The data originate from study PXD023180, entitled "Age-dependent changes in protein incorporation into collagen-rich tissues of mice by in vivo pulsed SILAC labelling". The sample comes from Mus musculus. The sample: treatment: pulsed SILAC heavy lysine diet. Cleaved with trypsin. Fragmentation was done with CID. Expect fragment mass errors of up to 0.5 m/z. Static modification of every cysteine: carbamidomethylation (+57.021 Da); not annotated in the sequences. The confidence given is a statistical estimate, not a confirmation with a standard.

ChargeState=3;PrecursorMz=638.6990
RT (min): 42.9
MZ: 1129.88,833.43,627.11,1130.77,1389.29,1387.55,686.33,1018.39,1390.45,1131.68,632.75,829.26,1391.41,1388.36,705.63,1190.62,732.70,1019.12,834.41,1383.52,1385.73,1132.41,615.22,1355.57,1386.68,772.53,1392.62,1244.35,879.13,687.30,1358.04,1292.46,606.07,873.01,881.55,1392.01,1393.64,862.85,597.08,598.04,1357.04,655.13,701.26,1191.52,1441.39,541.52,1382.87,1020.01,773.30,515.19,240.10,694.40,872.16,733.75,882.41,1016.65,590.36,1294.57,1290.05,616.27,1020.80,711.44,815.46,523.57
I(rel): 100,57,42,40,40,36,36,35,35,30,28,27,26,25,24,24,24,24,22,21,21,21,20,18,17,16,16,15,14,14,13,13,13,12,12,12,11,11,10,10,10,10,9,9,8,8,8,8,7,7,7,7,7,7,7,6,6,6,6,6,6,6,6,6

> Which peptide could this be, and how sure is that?
EQIK[+6.0201]TLNNK[+6.0201]FASFIDK[+6.0201] (99%)

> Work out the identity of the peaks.
  833.43 y7 or b7
  686.33 y6
  632.75 p-H2O^3+
  829.26 y14^2+
  705.63 y12^2+
  615.22 y5
  772.53 y13^2+
  687.30 y6 isotope
  881.55 b15^2+
  655.13 y11^2+
  240.10 b2-H2O
  616.27 y5 isotope

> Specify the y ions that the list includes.
y5, y6, y11, y12, y13 and y14.

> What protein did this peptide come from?
Keratin, type II cytoskeletal 75 (Krt75, Q8BGZ7), residues 152 to 167 (shared; other genes: 16).